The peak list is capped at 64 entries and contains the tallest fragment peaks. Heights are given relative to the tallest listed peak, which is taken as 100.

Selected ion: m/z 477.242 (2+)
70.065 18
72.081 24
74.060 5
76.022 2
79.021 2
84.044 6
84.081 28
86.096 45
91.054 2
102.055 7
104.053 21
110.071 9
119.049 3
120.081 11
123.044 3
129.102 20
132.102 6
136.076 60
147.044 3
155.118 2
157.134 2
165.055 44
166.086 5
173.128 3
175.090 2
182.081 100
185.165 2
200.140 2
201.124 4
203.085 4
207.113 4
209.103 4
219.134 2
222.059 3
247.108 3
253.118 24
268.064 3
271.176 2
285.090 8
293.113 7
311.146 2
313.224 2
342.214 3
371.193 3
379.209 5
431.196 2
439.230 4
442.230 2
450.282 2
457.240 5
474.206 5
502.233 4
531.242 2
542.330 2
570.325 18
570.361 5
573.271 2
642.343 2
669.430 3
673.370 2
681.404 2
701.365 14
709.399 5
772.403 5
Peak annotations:
y1: 182.081
y2: 253.118
b2: 200.140
b3: 271.176
b4: 342.214
b5: 457.240
b6: 570.325
b7: 701.365
b8: 772.403
b5-H2O: 439.230
a6: 542.330
a7: 673.370
internal MA-CO: 175.090
internal MA: 203.085
internal AADL: 371.193
internal ADLM: 431.196
immonium K-NH3: 84.081
immonium L/I: 86.096
immonium M: 104.053
immonium Y: 136.076
Top candidate: KAAADLMAY - near certain, 99%
Intensity explained: 57%
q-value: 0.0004
Protein match: Guanine nucleotide-binding protein G(I)/G(S)/G(O) subunit gamma-2 (GNG2, P59768)
Residues: 32-40
Organism: Homo sapiens
Order taken from the database: K1-A2

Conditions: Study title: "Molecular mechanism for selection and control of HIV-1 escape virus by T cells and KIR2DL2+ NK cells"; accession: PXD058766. Organisms in this study: Homo sapiens and Human immunodeficiency virus 1. Sample details: strain: CD4.221-C*12:02; material: B lymphoblastoid cells; treatment: HIV-1 NL4-3 PolV472A infection; genotype: virus Pol V472A mutant; time: 3 days post infection; extract: HLA class I peptides (W6/32 immunoprecipitation); fraction: even fraction pool. Measurement was carried out with no protease digestion. Measurements were performed with Q Exactive HF as the instrument.